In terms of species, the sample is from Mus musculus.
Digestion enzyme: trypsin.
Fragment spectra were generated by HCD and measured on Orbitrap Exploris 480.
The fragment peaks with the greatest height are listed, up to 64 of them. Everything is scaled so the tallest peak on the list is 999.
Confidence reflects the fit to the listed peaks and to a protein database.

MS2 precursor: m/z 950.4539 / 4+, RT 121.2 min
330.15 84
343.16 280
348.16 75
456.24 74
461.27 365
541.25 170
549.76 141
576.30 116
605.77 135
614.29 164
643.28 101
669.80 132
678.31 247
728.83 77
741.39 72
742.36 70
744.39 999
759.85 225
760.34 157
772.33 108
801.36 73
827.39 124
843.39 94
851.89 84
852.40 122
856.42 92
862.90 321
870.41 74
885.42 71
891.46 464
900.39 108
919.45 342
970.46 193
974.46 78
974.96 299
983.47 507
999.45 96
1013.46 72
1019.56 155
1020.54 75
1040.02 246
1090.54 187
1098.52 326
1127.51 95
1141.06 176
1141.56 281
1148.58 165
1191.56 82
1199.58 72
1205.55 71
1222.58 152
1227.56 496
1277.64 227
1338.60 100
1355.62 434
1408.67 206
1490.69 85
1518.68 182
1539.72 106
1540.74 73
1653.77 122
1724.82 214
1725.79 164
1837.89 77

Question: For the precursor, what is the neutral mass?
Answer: By the relation M = (m/z − 1.00728) × 4, M is 3797.786 Da.

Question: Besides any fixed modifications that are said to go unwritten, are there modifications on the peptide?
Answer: None.

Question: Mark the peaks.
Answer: 461.27 = y5, 576.30 = y6, 744.39 = y8, 891.46 = y9, 1019.56 = y10, 1148.58 = y11, 1277.64 = y12, 1408.67 = y13, 1539.72 = y14, 1653.77 = y15, 827.39 = y15²⁺, 1724.82 = y16, 862.90 = y16²⁺, 1837.89 = y17, 919.45 = y17²⁺, 983.47 = y18²⁺, 1040.02 = y19²⁺, 1090.54 = y20²⁺, 1141.06 = y21²⁺, 1222.58 = y22²⁺, 343.16 = b3, 456.24 = b4, 741.39 = b6, 856.42 = b7, 970.46 = b8, 1098.52 = b9, 549.76 = b9²⁺, 1227.56 = b10, 614.29 = b10²⁺, 1355.62 = b11, 678.31 = b11²⁺, 1518.68 = b12, 759.85 = b12²⁺, 974.46 = y18-H2O²⁺, 974.96 = y18-NH3²⁺, 541.25 = b9-NH3²⁺, 605.77 = b10-NH3²⁺, 1338.60 = b11-NH3, 669.80 = b11-NH3²⁺, 801.36 = b13-H2O²⁺, 851.89 = b14-H2O²⁺, 1490.69 = a12, 1141.56 = y21²⁺ 13C

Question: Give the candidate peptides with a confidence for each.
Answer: DLNLERDNQEQYTTIQIANMMEEKFPADSGLGK
P(correct): 0.99

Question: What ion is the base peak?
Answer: The peak at m/z 744.39 belongs to y8, i.e. the last 8 residues (PADSGLGK), charge 1+.

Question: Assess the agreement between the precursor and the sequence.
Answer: The calculated value is m/z 950.4542, and the resulting error is -0.3 ppm.